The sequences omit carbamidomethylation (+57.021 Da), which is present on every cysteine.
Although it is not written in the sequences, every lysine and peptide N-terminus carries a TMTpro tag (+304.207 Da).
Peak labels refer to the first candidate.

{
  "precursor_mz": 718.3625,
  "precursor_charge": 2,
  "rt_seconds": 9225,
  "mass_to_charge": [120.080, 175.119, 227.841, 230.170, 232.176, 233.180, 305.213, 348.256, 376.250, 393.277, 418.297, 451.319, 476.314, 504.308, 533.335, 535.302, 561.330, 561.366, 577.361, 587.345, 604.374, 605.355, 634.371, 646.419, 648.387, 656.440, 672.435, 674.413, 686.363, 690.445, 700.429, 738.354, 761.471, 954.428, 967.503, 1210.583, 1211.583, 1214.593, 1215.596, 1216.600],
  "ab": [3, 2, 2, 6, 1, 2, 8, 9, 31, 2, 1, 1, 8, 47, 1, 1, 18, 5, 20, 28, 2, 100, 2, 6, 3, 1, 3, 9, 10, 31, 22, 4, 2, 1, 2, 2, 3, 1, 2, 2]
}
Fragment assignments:
m/z 175.119: y1 +R
m/z 418.297: b1 +I
m/z 634.371: b3 +TD
m/z 967.503: b6 +FGE
m/z 738.354: y6-CH4SO
m/z 954.428: y8-CH4SO
m/z 686.363: precursor-CH4SO++
m/z 120.080: Imm-F
m/z 305.213: cleaved tag
Proposed peptide: ITDFGEFM[+15.9949]R, 0.90
Mods: oxidation on M8; Formula: C58[13C]7H99N13[15N]2O19S; Monoisotopic mass: 1434.7138 Da; Matched intensity: 8%; Bonds covered: 4 of 8; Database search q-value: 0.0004; Source protein: Integrator complex subunit 13 (INTS13, Q9NVM9); Neutral mass: 1434.710 Da; Order taken from the database: T2-D3, F4-E6, F7-M8

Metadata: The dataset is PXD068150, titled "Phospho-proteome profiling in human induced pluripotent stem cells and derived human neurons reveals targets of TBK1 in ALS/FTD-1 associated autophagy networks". The analysed material came from Homo sapiens. Experimental condition: method: TMTpro 18-plex, Orbitrap HCD MS2. The peptides come from proteins digested with trypsin. Fragmentation method: HCD.